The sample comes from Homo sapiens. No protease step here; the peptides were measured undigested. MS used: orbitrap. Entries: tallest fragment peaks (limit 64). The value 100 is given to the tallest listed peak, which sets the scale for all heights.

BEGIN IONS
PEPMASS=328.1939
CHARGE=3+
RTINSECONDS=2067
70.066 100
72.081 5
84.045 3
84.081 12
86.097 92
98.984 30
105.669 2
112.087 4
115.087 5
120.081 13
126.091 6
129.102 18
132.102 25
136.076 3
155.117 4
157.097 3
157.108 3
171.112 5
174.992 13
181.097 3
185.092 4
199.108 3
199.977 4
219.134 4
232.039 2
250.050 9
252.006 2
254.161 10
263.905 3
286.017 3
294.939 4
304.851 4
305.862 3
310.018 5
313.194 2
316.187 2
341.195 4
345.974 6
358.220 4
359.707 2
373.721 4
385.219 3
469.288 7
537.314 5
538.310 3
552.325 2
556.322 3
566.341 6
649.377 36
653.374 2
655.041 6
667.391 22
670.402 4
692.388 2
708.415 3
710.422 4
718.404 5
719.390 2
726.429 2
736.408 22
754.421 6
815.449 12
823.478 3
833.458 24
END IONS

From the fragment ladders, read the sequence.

The precursor at m/z 328.1939 with charge 3+ has a neutral mass of 981.560 Da.

From a start of water plus a proton (19.018), the y ions read from the C-terminal end:
y1 132.102: +113.084 = L/I
y2 219.134: +87.032 = S
y3 316.187: +97.053 = P
Last y ion to whole peptide (MH+): 666.38 = a gap, not read here

b fragments, read from the N-terminus, starting with one proton (1.007):
b2 254.161: +253.154 = a gap (could be P + R, in either order)
b3 341.195: +87.034 = S
b4 469.288: +128.093 = K
b5 566.341: +97.053 = P
b6 667.391: +101.050 = T
From the final b ion to the full peptide (MH+, water subtracted): 297.17 = a gap, not read here

Combined: <253.154>SKPTPSL. These steps give only the mass of each gap. L is written for L/I.

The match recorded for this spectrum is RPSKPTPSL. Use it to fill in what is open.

The gap of 253.154 is RP, calculated 253.154.
Whole peptide: calculated 981.561 Da, measured 981.560.

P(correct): 99%
Marked peaks:
* 70.066 = immonium P
* 84.081 = immonium K-NH3
* 86.097 = immonium L/I
* 112.087 = immonium R-NH3
* 132.102 = y1
* 157.097 = internal PS-CO
* 171.112 = internal PT-CO
* 181.097 = internal PT-H2O
* 185.092 = internal PS
* 199.108 = internal PT
* 219.134 = y2
* 254.161 = b2
* 313.194 = a3
* 316.187 = y3
* 341.195 = b3
* 373.721 = b7-H2O++
* 469.288 = b4
* 566.341 = b5
* 649.377 = b6-H2O
* 667.391 = b6
* 833.458 = b8-H2O